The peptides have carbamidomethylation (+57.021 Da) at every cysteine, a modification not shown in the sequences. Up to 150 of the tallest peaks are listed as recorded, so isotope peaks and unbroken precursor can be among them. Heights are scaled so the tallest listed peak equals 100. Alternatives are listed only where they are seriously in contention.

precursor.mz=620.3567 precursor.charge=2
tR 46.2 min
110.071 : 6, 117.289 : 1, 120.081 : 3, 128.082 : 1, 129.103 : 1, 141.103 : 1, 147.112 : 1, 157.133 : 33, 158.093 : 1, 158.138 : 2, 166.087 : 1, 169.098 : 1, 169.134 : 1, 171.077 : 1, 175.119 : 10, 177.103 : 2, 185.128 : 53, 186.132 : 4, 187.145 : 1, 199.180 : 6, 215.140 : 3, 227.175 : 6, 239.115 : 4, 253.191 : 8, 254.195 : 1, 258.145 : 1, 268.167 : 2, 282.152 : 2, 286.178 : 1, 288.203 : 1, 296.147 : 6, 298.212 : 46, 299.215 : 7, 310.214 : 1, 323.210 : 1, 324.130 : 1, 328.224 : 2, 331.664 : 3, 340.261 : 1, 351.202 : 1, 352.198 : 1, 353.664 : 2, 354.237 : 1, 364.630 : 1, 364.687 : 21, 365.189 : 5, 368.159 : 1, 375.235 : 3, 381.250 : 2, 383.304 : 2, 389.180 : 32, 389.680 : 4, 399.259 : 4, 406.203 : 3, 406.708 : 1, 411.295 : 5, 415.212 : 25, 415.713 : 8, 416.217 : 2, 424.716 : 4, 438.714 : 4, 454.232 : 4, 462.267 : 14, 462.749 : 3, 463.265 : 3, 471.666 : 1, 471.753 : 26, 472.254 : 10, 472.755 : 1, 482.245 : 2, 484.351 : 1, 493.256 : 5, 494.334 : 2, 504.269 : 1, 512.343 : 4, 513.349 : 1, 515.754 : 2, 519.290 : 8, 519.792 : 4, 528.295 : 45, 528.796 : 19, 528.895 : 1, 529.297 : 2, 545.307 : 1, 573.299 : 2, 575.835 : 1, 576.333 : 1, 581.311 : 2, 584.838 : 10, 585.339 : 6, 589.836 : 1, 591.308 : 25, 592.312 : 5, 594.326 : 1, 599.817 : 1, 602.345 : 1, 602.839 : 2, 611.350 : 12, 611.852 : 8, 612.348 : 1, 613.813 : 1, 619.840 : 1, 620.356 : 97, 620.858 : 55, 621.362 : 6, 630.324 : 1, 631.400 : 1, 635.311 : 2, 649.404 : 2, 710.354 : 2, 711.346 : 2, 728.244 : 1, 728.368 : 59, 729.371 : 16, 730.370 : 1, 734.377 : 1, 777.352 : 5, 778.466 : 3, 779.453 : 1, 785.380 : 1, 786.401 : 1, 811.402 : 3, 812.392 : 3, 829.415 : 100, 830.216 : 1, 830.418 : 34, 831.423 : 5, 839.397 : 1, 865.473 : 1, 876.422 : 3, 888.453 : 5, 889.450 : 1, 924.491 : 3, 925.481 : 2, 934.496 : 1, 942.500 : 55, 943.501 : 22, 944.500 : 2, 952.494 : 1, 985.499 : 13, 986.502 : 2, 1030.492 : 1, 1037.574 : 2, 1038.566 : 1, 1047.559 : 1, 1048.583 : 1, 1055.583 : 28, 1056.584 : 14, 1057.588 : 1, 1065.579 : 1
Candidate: ALLLTHESSIR
Probability: 99%
Modifications: none; Calculated mass: 1238.6983 Da; Explained intensity: 85%; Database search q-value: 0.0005; Taxon: Rattus norvegicus; Neutral mass: 1238.699 Da; Specificity: one end was not made by the enzyme; Stretches of unproven order: none
Explained peaks:
829.415 → y7
620.356 → prec 2+
728.368 → y6
620.858 → prec 2+ isotope
942.500 → y8
185.128 → b2
298.212 → b3
528.295 → y9 2+
830.418 → y7 isotope
157.133 → a2
1055.583 → y9
471.753 → y8 2+
415.212 → y7 2+
591.308 → y5
943.501 → y8 isotope
364.687 → y6 2+
528.796 → y9 2+ isotope
729.371 → y6 isotope
462.267 → y4
1056.584 → y9 isotope
611.350 → prec-H2O 2+
472.254 → y8 2+ isotope
584.838 → y10 2+
175.119 → y1
611.852 → prec-H2O 2+ isotope
519.290 → y9-H2O 2+
415.713 → y7 2+ isotope
299.215 → b3 isotope
199.180 → internal-LL-CO
621.362 → prec 2+ 2nd isotope
227.175 → internal-LL
110.071 → imm. H
585.339 → y10 2+ isotope
592.312 → y5 isotope
411.295 → b4
365.189 → y6 2+ isotope
831.423 → y7 2nd isotope
519.792 → y9-H2O 2+ isotope
186.132 → b2 isotope
512.343 → b5
239.115 → internal-TH
811.402 → y7-H2O
215.140 → internal-LT
462.749 → y8-H2O 2+
812.392 → y7-NH3
375.235 → y3
924.491 → y8-H2O
406.203 → y7-H2O 2+
383.304 → a4
711.346 → y6-NH3
328.224 → internal-LLT
925.481 → y8-NH3
416.217 → y7 2+ 2nd isotope
710.354 → y6-H2O
944.500 → y8 2nd isotope
649.404 → b6
573.299 → y5-H2O
529.297 → y9 2+ 2nd isotope
158.138 → a2 isotope
494.334 → b5-H2O
1037.574 → y9-H2O
310.214 → internal-LLT-H2O
934.496 → b9-H2O
576.333 → y10-H2O 2+ isotope
352.198 → internal-LTH
865.473 → b8
472.755 → y8 2+ 2nd isotope
158.093 → y1-NH3
288.203 → y2
484.351 → a5
612.348 → prec-H2O 2+ 2nd isotope
575.835 → y10-H2O 2+
1057.588 → y9 2nd isotope
513.349 → b5 isotope
406.708 → y7-H2O 2+ isotope
187.145 → internal-LT-CO
368.159 → internal-THE
730.370 → y6 2nd isotope
340.261 → internal-LLL

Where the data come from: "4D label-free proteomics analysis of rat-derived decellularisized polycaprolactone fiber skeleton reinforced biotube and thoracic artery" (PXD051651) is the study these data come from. The sample under study is from Rattus norvegicus. Protein cleavage by trypsin. Measured on Orbitrap Fusion (HCD).